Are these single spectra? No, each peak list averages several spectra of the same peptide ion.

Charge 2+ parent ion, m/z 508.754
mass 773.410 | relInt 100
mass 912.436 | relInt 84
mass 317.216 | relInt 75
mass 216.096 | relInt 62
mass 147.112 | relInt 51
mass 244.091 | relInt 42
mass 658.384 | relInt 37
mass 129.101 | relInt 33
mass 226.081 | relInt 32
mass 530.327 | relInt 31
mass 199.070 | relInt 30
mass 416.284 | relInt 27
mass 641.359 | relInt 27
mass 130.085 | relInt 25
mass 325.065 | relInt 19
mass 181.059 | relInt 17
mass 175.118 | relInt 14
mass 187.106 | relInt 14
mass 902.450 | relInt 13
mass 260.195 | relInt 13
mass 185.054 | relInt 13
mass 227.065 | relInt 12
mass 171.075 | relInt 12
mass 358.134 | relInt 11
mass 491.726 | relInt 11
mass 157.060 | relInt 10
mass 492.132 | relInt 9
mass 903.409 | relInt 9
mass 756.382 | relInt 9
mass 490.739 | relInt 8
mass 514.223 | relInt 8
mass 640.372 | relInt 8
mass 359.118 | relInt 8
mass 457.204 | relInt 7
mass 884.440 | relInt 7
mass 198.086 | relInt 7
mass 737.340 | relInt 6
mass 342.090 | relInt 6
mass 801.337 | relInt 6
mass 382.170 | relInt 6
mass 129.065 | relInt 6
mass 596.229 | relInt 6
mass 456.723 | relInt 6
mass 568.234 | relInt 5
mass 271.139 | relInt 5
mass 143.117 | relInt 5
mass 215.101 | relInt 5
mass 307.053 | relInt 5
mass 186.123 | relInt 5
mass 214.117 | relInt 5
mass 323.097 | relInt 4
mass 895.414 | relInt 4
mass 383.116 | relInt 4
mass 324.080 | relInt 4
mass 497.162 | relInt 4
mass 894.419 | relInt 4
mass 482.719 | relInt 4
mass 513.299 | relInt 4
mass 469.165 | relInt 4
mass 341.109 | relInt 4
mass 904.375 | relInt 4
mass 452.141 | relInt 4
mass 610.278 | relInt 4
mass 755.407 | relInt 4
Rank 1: NEDQNVGIK
Confidence in the match: 0.99
Calculated mass: 1015.4934 Da
Explained intensity: 64%
Bond coverage: 8 of 8
Species: Escherichia coli
Matched peaks: y(1) at 147.112, y(2) at 260.195, y(3) at 317.216, y(4) at 416.284, y(5) at 530.327, y(6) at 658.384, y(7) at 773.410, y(8) at 902.450, b(2) at 244.091, b(3) at 359.118, y(1)-H2O at 129.101, y(1)-NH3 at 130.085, y(5)-NH3 at 513.299, y(6)-NH3 at 641.359, y(7)-H2O at 755.407, y(7)-NH3 at 756.382, y(8)-H2O at 884.440, b(2)-H2O at 226.081, b(2)-NH3 at 227.065, b(3)-H2O at 341.109, b(3)-NH3 at 342.090, b(4)-H2O at 469.165, a(2) at 216.096, internal-NV-CO at 186.123, internal-NV at 214.117, internal-NVG at 271.139, internal-DQN at 358.134, internal-DQNV at 457.204

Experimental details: Origin (species): Escherichia coli. Fragmentation = HCD.